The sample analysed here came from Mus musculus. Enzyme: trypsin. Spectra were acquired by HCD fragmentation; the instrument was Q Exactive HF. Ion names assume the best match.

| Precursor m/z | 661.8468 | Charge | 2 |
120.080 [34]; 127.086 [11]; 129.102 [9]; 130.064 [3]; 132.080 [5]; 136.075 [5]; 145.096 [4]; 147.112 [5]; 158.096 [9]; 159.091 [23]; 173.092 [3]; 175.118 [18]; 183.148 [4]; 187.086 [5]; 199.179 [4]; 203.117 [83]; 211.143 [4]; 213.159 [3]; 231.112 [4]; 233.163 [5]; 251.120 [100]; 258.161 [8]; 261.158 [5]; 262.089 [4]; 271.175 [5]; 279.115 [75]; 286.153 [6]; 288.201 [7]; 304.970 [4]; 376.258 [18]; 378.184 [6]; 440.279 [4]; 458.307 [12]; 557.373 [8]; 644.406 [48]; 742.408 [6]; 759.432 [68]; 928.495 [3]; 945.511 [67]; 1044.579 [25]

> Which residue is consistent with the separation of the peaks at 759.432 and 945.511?
The two peaks differ by 186.079; this matches tryptophan (W), residue mass 186.079.

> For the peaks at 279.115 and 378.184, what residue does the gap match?
It works out to 99.069, which fits valine (V) (residue mass 99.068).

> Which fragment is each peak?
120.080: F immonium
159.091: W immonium
175.118: y1
251.120: a2
258.161: int VW-CO
271.175: y2-NH3
279.115: b2
286.153: int VW
288.201: y2
378.184: b3
458.307: y4
557.373: y5
644.406: y6
742.408: y7-NH3
759.432: y7
945.511: y8
1044.579: y9

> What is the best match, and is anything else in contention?
FMVWN[+0.9840]SVGIIR
Confidence: 0.99
Competing matches: none

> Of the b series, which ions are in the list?
b2 and b3.